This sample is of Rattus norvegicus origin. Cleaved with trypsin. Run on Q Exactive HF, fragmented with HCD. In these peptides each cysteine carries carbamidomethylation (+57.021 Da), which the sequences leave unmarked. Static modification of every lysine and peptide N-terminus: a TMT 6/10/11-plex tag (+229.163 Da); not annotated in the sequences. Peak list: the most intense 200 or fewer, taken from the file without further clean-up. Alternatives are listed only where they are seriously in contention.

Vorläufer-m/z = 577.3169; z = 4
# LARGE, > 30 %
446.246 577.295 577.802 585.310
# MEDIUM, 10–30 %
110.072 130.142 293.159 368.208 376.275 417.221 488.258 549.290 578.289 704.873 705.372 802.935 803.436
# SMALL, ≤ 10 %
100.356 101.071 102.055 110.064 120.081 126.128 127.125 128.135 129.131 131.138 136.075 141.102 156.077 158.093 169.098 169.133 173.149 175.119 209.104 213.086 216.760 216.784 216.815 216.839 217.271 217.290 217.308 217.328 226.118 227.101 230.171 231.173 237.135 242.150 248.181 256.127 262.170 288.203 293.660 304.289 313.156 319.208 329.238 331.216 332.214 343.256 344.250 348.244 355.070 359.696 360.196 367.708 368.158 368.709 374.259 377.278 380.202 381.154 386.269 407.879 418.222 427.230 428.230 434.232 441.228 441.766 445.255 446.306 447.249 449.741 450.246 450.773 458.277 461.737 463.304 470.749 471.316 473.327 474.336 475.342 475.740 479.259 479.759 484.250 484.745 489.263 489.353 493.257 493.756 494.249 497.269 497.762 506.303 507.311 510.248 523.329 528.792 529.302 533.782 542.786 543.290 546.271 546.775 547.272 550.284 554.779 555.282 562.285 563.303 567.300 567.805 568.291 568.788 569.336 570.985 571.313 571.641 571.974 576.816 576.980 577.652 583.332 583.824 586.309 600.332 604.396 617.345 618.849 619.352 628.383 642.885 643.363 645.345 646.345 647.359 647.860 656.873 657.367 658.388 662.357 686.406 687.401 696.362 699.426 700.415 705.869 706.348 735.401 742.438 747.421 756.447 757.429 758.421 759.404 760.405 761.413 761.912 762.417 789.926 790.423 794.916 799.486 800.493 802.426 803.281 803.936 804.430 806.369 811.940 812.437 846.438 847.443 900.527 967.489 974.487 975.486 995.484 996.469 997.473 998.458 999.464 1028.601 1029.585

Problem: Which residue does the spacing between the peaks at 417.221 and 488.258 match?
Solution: The difference is 71.037, which corresponds to alanine (A), residue mass 71.037.

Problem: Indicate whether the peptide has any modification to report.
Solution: No, none.

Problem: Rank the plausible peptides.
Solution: VAASQLTQHAGDLTVPAGGQR
Match probability: 99%

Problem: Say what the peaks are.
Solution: [(101.071, "immonium Q"), (110.072, "immonium H"), (126.128, "reporter ion"), (127.125, "reporter ion"), (128.135, "reporter ion"), (129.131, "reporter ion"), (130.142, "reporter ion"), (131.138, "reporter ion"), (158.093, "y1-NH3"), (175.119, "y1"), (226.118, "internal-PAG"), (230.171, "intact tag"), (231.173, "intact tag iso1"), (293.159, "y6^2"), (293.660, "y6^2 iso1"), (329.238, "b1"), (381.154, "internal-HAGD"), (417.221, "y4"), (418.222, "y4 iso1"), (471.316, "b3"), (488.258, "y5"), (489.263, "y5 iso1"), (568.291, "y6-NH3"), (583.332, "b9^2"), (585.310, "y6"), (586.309, "y6 iso1"), (618.849, "b10^2"), (619.352, "b10^2 iso1"), (647.359, "b11^2"), (647.860, "b11^2 iso1"), (686.406, "b5"), (696.362, "b12-NH3^2"), (704.873, "b12^2"), (705.372, "b12^2 iso1"), (705.869, "b12^2 iso2"), (761.413, "b13^2"), (761.912, "b13^2 iso1"), (762.417, "b13^2 iso2"), (799.486, "b6"), (800.493, "b6 iso1"), (802.935, "b14-H2O^2"), (803.436, "b14-H2O^2 iso1"), (803.936, "b14-H2O^2 iso2"), (811.940, "b14^2"), (812.437, "b14^2 iso1"), (900.527, "b7"), (1028.601, "b8")]

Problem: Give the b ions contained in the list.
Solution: b1, b3, b5, b6, b7, b8, b9, b10, b11, b12, b13 and b14.

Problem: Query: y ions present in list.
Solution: y1, y4, y5 and y6.